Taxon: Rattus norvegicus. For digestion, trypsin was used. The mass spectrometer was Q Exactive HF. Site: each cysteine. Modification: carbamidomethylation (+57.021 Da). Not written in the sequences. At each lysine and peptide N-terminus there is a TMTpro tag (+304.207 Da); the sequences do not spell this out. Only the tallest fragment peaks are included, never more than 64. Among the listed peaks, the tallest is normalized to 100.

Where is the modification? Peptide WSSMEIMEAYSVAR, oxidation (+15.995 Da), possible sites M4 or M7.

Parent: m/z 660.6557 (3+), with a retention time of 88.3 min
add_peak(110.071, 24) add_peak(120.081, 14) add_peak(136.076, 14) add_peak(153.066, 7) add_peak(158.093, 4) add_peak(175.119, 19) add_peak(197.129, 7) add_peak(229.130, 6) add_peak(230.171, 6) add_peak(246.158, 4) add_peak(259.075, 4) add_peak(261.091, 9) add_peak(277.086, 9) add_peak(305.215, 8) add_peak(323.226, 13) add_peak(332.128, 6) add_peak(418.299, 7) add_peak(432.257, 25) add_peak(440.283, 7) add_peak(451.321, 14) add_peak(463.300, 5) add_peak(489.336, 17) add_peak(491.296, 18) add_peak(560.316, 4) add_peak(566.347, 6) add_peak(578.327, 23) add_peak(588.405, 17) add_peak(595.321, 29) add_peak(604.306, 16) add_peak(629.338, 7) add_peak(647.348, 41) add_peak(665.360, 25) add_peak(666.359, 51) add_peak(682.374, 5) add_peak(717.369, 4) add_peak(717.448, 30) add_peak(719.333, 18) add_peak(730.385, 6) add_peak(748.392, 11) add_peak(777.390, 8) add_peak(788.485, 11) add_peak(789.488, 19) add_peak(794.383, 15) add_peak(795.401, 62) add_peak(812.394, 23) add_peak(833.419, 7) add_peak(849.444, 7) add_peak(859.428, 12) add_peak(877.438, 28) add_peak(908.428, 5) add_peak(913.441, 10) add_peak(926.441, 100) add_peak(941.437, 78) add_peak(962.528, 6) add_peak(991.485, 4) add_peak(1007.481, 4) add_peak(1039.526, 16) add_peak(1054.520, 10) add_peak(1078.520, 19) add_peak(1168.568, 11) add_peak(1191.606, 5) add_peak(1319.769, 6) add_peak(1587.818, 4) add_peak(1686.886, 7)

The modification is located at M4, i.e. WSSM(ox)EIMEAYSVAR. Placement on M4 fits b4 at 812.394, y8 at 926.441 and b5 at 941.437; placement on M7 does not.

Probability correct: 0.99
Peak identities: 175.119 y1; 246.158 y2; 432.257 y4; 595.321 y5; 666.359 y6; 795.401 y7; 926.441 y8; 1039.526 y9; 1168.568 y10; 491.296 b1; 578.327 b2; 665.360 b3; 812.394 b4; 941.437 b5; 1054.520 b6; 158.093 y1-NH3; 229.130 y2-NH3; 777.390 y7-H2O; 908.428 y8-H2O; 560.316 b2-H2O; 647.348 b3-H2O; 748.392 b4-CH4SO; 794.383 b4-H2O; 877.438 b5-CH4SO; 463.300 a1; 913.441 a5; 259.075 internal M(ox)E-H2O; 261.091 internal ME; 277.086 internal M(ox)E; 332.128 internal MEA; 136.076 imm. Y; 305.215 tag ion